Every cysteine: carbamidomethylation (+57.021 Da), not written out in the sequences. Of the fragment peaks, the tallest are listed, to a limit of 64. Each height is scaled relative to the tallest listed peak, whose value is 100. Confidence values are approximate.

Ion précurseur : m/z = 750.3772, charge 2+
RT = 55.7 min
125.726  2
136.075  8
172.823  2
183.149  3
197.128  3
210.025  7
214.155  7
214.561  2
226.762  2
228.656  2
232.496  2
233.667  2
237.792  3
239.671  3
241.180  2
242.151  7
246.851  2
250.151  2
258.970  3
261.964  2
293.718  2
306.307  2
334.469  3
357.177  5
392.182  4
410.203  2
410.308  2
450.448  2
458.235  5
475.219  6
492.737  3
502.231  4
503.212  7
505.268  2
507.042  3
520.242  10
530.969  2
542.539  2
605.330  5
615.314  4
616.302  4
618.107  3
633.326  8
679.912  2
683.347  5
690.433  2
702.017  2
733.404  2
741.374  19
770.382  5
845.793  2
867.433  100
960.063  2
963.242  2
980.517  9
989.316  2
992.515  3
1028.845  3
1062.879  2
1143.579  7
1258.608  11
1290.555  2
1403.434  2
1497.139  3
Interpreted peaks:
| m/z | ion |
|---|---|
| 458.235 | y4 |
| 683.347 | y6 |
| 770.382 | y7 |
| 867.433 | y8 |
| 980.517 | y9 |
| 1143.579 | y10 |
| 1258.608 | y11 |
| 242.151 | b2 |
| 357.177 | b3 |
| 520.242 | b4 |
| 633.326 | b5 |
| 502.231 | b4-H2O |
| 503.212 | b4-NH3 |
| 615.314 | b5-H2O |
| 616.302 | b5-NH3 |
| 214.155 | a2 |
| 605.330 | a5 |
| 741.374 | p-H2O^2 |
| 392.182 | int LDY |
| 410.203 | int PSPQ |
| 505.268 | int LDYL |
| 136.075 | Y immonium |
Interpretation: QLDYLPSPQPGER [near certain]
Modifications: none
Chemical formula: C66H102N18O22
Calculated mass: 1498.7416 Da
Precursor error: -1.2 ppm
Matched intensity: 68%
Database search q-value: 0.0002
Source protein: LmbE-like family protein (cbdbA213, A0A916KLM5)
Location: 53-65
Organism: Dehalococcoides mccartyi

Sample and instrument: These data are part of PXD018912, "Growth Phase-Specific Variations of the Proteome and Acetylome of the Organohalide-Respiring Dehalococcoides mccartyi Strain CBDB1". Source species: Dehalococcoides mccartyi CBDB1. The enzyme used for digestion was trypsin.